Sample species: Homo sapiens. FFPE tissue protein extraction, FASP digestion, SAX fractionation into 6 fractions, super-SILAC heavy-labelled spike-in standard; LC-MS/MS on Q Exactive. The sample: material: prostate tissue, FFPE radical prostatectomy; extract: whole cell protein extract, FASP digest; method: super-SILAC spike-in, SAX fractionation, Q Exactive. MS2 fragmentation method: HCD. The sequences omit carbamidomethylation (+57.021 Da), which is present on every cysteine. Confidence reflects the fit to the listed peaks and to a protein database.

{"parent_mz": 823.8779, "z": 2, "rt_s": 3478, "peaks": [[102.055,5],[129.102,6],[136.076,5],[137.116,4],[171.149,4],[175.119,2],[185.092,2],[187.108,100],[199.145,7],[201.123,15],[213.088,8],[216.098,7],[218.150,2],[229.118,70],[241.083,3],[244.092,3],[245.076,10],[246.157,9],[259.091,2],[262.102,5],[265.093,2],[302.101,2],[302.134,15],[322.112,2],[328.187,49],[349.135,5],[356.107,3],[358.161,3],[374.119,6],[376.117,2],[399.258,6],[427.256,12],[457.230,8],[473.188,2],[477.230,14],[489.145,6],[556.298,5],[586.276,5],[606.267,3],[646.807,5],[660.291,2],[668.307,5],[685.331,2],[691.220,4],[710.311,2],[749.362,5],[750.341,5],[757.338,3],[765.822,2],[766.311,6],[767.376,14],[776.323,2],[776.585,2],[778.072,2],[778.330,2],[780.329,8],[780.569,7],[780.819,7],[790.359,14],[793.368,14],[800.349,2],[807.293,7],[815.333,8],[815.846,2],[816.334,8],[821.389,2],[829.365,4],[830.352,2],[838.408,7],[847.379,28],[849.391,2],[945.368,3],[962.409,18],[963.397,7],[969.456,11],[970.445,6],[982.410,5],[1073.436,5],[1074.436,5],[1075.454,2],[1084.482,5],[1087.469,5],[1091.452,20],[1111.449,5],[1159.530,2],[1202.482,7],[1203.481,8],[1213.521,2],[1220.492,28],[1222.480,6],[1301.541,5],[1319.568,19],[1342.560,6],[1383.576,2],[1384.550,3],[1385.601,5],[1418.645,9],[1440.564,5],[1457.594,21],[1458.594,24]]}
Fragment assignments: 262.102 is y2+, 349.135 is y3+, 477.230 is y4+, 606.267 is y5+, 790.359 is y7+, 847.379 is y8+, 962.409 is y9+, 1091.452 is y10+, 1220.492 is y11+, 1319.568 is y12+, 660.291 is y12++, 1418.645 is y13+, 229.118 is b2+, 328.187 is b3+, 427.256 is b4+, 556.298 is b5+, 685.331 is b6+, 244.092 is y2-H2O+, 245.076 is y2-NH3+, 829.365 is y8-H2O+, 830.352 is y8-NH3+, 945.368 is y9-NH3+, 473.188 is y9-NH3++, 1073.436 is y10-H2O+, 1074.436 is y10-NH3+, 1202.482 is y11-H2O+, 1203.481 is y11-NH3+, 1301.541 is y12-H2O+, 765.822 is y14-NH3++, 201.123 is a2+, 399.258 is a4+, 171.149 is internal VV-CO, 185.092 is internal PS, 199.145 is internal VV, 216.098 is internal SQ, 241.083 is internal EE-H2O, 259.091 is internal EE, 356.107 is internal EED-H2O, 358.161 is internal VEE, 374.119 is internal EED, 457.230 is internal EVVE, 102.055 is imm(E)
Candidate sequences:
1. VEVVEEDGPSEKSQD 99%
PTMs: none
Chemical formula: C67H107N17O31
Calculated monoisotopic mass: 1645.7319 Da
Intensity explained: 50%
Bond coverage: 11 of 14
From protein: Zinc finger protein 185 (ZNF185, O15231)
Protein positions: 219-233
Species: Homo sapiens
Order taken from the database: V1-E2, P9-S10, Q14-D15